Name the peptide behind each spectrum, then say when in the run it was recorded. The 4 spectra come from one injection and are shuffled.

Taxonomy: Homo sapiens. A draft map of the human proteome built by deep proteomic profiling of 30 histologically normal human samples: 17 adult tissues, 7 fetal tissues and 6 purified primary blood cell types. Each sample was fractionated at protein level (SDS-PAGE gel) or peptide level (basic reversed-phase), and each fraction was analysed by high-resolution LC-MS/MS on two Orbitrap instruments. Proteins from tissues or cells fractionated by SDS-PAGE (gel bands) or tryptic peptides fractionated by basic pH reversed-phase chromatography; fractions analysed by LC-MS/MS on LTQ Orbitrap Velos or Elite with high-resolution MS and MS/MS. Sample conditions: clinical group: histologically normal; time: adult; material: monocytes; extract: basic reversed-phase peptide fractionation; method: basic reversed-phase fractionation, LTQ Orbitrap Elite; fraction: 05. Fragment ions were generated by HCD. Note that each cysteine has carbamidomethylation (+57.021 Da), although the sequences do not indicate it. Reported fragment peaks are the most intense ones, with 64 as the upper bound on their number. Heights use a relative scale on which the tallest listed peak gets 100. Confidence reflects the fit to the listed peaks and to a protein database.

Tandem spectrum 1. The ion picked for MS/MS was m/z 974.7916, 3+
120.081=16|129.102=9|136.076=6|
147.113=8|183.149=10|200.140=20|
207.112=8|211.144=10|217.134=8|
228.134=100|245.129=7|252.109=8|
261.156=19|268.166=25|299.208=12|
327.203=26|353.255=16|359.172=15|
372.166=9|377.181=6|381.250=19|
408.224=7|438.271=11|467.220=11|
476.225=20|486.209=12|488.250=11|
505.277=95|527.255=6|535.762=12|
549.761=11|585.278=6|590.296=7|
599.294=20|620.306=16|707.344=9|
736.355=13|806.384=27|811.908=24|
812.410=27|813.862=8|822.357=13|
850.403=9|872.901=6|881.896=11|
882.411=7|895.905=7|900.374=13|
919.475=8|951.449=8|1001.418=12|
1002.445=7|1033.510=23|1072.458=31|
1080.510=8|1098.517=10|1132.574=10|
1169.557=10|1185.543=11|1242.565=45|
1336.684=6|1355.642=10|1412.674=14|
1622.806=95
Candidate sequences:
1) SFHNIHNTFATGGSDGFVNIWDPFNK (99%)
Fragment assignments:
* 120.081 = imm. F
* 129.102 = y1-H2O
* 147.113 = y1
* 200.140 = int. NI-CO
* 207.112 = a2
* 217.134 = int. PF-CO
* 228.134 = int. NI
* 245.129 = int. PF
* 252.109 = int. HN
* 261.156 = y2
* 327.203 = int. VNI
* 359.172 = int. PFN
* 372.166 = b3
* 377.181 = int. FATG
* 408.224 = y3
* 467.220 = b8-H2O++
* 476.225 = b8++
* 486.209 = b4
* 488.250 = y4-NH3
* 505.277 = y4
* 549.761 = b9++
* 585.278 = b10++
* 599.294 = b5
* 620.306 = y5
* 736.355 = b6
* 806.384 = y6
* 813.862 = b16-NH3++
* 822.357 = b16++
* 850.403 = b7
* 895.905 = b17++
* 919.475 = y7
* 951.449 = b8
* 1002.445 = b19++
* 1033.510 = y8
* 1080.510 = b9-H2O
* 1098.517 = b9
* 1132.574 = y9
* 1169.557 = b10
* 1336.684 = y11
RT (min): 62.3

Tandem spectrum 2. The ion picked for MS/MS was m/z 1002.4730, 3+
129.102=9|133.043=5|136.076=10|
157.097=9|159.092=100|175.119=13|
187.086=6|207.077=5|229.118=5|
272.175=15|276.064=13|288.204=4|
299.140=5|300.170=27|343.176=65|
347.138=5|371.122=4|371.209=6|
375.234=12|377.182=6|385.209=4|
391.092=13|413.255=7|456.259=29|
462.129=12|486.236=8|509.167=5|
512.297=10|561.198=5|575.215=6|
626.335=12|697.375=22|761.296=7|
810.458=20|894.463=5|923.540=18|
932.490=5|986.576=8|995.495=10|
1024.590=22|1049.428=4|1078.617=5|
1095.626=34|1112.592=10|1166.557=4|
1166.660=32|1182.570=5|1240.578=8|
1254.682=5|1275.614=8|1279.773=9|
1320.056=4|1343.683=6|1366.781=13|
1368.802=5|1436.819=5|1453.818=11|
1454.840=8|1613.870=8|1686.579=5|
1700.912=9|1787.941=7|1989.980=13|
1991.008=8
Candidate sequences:
1) (+43.01)-LWLADCDVSDSSCSSLAATLLANHSLR (99%)
Fragment assignments:
* 129.102 = a1
* 133.043 = imm. C(cam)
* 157.097 = b1
* 159.092 = imm. W
* 175.119 = y1
* 272.175 = int. WL-CO
* 276.064 = int. DC
* 288.204 = y2
* 300.170 = int. WL
* 343.176 = b2
* 371.209 = int. WLA
* 375.234 = y3
* 391.092 = int. DCD
* 456.259 = b3
* 462.129 = int. ADCD
* 486.236 = int. WLAD
* 512.297 = y4
* 626.335 = y5
* 697.375 = y6
* 810.458 = y7
* 894.463 = y17++
* 923.540 = y8
* 995.495 = y19++
* 1024.590 = y9
* 1078.617 = y10-NH3
* 1095.626 = y10
* 1166.660 = y11
* 1182.570 = y22++
* 1279.773 = y12
* 1366.781 = y13
* 1453.818 = y14
* 1613.870 = y15
* 1787.941 = y17
* 1989.980 = y19
RT (min): 75.2

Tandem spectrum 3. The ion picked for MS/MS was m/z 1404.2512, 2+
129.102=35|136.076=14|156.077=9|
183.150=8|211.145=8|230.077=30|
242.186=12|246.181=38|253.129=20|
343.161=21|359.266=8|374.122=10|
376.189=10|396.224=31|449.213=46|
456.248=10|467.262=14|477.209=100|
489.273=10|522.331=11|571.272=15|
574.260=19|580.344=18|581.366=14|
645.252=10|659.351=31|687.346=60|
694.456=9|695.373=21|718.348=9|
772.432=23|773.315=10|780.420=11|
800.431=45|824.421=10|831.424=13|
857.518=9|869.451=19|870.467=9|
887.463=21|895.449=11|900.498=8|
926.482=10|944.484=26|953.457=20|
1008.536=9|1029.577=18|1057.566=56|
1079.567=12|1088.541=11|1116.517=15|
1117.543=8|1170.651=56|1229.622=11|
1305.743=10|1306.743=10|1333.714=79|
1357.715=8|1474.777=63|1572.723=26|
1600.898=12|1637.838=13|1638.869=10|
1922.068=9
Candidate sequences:
1) (-17.03)-QVEHPLLSGLLYPGLQALDEEYLKV (99%)
Fragment assignments:
* 136.076 = imm. Y
* 183.150 = int. PL-CO
* 211.145 = int. PL
* 242.186 = int. LK
* 246.181 = y2
* 359.266 = y3
* 374.122 = int. DEE
* 396.224 = int. PGLQ
* 449.213 = a4
* 467.262 = int. PGLQA
* 477.209 = b4
* 522.331 = y4
* 574.260 = b5
* 580.344 = int. PGLQAL
* 581.366 = int. PLLSGL
* 659.351 = a6
* 687.346 = b6
* 772.432 = a7
* 780.420 = y6
* 800.431 = b7
* 869.451 = b8-H2O
* 887.463 = b8
* 895.449 = y7
* 900.498 = b17++
* 926.482 = b9-H2O
* 944.484 = b9
* 1029.577 = a10
* 1057.566 = b10
* 1079.567 = y9
* 1170.651 = b11
* 1333.714 = b12
* 1474.777 = y13
* 1637.838 = y14
RT (min): 83.8

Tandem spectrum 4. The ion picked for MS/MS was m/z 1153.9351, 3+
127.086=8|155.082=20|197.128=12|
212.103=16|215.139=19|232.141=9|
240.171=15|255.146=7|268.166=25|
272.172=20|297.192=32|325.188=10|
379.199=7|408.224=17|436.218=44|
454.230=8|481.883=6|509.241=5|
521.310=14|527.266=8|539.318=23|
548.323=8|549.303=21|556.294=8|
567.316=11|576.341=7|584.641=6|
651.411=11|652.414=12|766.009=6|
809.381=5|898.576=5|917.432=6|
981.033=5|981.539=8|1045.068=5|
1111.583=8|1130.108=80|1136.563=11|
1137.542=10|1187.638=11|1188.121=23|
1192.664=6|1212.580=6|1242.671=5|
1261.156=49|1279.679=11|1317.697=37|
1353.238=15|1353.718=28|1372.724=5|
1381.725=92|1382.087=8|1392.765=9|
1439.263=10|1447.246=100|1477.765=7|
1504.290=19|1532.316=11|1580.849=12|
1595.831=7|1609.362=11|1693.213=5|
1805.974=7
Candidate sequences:
1) ELGPGIMGAIFDGIQRPLSDISSQTQSIYIPR (99%)
Fragment assignments:
* 127.086 = int. GP-CO
* 155.082 = int. GP
* 212.103 = int. GPG
* 215.139 = a2
* 255.146 = y2-NH3
* 268.166 = int. LGP
* 272.172 = y2
* 325.188 = int. LGPG
* 379.199 = b4-H2O
* 436.218 = b5-H2O
* 454.230 = b5
* 527.266 = int. PGIMGA
* 548.323 = y4
* 549.303 = b6-H2O
* 567.316 = b6
* 981.033 = y17++
* 981.539 = y17++ 13C
* 1045.068 = y18++
* 1130.108 = y20++
* 1187.638 = y21++
* 1192.664 = y10
* 1261.156 = y22++
* 1279.679 = y11
* 1317.697 = y23++
* 1353.238 = y24++
* 1353.718 = b14-H2O
* 1372.724 = y25-H2O++
* 1381.725 = y25++
* 1392.765 = y12
* 1447.246 = y26++
* 1532.316 = y28++
* 1580.849 = y29++
* 1609.362 = y30++
RT (min): 80.1